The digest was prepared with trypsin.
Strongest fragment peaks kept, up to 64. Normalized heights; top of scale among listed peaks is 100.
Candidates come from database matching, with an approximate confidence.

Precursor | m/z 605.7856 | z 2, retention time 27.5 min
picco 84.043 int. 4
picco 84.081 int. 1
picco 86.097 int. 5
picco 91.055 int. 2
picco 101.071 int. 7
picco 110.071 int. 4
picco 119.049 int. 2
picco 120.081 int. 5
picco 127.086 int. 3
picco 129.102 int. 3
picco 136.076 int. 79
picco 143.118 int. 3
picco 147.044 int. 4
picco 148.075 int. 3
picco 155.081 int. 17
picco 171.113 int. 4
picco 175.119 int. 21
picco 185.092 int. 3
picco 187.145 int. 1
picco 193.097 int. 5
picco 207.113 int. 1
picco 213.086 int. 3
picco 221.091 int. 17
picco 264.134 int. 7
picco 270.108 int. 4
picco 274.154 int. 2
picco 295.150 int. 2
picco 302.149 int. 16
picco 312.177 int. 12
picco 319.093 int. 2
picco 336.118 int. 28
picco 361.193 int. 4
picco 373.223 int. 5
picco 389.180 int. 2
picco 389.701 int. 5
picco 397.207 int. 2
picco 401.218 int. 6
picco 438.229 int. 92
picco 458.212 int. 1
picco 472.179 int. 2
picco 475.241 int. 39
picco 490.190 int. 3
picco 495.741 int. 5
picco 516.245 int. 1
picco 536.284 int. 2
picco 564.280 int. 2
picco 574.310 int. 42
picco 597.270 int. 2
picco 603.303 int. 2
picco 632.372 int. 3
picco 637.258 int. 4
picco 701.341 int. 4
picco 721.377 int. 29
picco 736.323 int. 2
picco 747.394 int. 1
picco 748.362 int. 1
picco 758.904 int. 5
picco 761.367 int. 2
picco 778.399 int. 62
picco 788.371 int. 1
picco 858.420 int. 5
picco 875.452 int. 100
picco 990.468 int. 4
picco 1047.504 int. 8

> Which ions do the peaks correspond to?
y(1) +R: 175.119
y(2) +H: 312.177
y(3) +Y: 475.241
y(4) +V: 574.310
y(5) +F: 721.377
y(5)^2: 361.193
y(6) +G: 778.399
y(6)^2: 389.701
y(7) +P: 875.452
y(7)^2: 438.229
y(8) +D: 990.468
y(8)^2: 495.741
y(9) +G: 1047.504
b(2) +YG: 221.091
b(3) +D: 336.118
b(5) +PG: 490.190
b(6) +F: 637.258
b(7) +V: 736.323
y(2)-NH3: 295.150
y(3)-NH3: 458.212
y(6)-NH3: 761.367
y(7)-NH3: 858.420
b(5)-H2O: 472.179
a(2): 193.097
prec-NH3^2: 597.270
PG-CO internal: 127.086
PG internal: 155.081
DP-CO internal: 185.092
DP internal: 213.086
GDP internal: 270.108
PGF internal: 302.149
PGFV internal: 401.218
PGFVY internal: 564.280
PGFVYH internal: 701.341
imm(H): 110.071
imm(F): 120.081
imm(Y): 136.076

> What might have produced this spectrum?
YGDPGFVYHR
Confidence: very strong
Alternative assignments: none

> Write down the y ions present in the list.
y1, y2, y3, y4, y5, y6, y7, y8 and y9.

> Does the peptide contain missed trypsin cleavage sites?
Count: 0.